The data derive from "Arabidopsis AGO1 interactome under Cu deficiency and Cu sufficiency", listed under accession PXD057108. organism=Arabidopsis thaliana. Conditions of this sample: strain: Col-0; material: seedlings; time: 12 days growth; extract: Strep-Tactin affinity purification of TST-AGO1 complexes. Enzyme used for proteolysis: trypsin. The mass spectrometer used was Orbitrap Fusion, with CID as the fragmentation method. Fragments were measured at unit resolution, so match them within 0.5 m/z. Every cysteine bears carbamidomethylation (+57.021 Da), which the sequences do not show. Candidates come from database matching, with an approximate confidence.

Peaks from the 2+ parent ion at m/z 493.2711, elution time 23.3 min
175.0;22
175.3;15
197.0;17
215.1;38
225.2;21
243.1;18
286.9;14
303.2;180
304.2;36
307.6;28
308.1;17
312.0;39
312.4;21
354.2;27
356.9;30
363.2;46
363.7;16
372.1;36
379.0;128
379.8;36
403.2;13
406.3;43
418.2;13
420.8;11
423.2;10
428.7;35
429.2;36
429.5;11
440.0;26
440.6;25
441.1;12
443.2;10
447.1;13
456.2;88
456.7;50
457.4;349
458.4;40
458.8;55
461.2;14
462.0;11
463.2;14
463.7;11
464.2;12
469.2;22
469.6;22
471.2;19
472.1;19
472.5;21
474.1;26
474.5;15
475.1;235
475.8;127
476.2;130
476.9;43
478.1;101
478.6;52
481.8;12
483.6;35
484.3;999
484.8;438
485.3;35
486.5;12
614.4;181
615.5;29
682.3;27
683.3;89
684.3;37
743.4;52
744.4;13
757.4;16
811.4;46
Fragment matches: y1 +R = 175.0, y2 +K = 303.2, y5 +PVD = 614.4, y6 +E = 743.4, y7++ +L = 428.7, b3 +ELE = 372.1, b4 +P = 469.2, b6 +VD = 683.3, b7 +K = 811.4, b2-H2O = 225.2, b3-H2O = 354.2, a2 = 215.1, p-H2O++ = 484.3, y5 M+1 = 615.5, b6 M+1 = 684.3, y6 M+1 = 744.4
Proposed sequence: ELEPVDKR, probability 99%
Modifications: none | Calculated monoisotopic mass: 984.5240 Da | Mass error: +3.7 ppm | Share of listed intensity explained: 40%